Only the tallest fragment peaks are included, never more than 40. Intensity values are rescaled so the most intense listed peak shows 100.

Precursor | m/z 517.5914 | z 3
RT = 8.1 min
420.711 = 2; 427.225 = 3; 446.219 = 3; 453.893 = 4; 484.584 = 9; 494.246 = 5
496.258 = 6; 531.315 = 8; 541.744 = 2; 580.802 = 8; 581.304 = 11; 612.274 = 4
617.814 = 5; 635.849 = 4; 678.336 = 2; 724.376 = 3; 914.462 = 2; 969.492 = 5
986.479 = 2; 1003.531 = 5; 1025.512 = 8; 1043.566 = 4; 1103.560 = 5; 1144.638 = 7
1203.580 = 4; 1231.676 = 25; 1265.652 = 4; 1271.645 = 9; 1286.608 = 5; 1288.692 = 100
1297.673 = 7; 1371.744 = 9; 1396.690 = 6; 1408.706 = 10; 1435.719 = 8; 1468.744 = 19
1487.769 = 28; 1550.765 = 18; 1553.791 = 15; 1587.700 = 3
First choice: DM[Oxidation]GSTDRIENLRK
Conf.: 0.90
Modifications: oxidation on M2
Calculated mass: 1549.7519 Da
Share of listed intensity explained: 46%
Cleavages seen: 4 of 12
Ion assignments:
496.258 → precursor-CH4SO+++
635.849 → y11-H2O++
1144.638 → y9+
1231.676 → y10+
1271.645 → y11-NH3+
1288.692 → y11+
1435.719 → y12+
1550.765 → precursor+

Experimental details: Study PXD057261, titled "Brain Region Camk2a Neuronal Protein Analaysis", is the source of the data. Species sampled: Mus musculus. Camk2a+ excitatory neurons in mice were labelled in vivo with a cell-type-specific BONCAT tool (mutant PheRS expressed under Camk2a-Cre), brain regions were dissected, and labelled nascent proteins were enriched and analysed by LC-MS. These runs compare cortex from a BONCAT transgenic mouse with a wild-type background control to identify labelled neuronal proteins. Brain tissue sonicated in urea/SDS lysis buffer, lipid and nucleic acid removal, pre-clearing, enrichment of azide-labelled proteins on DBCO agarose beads, digestion, desalting; nanoElute C18 25 cm, 32 min gradient, timsTOF Pro DDA-PASEF. The peptides result from digestion with trypsin. The mass spectrometer used for acquisition was timsTOF Pro.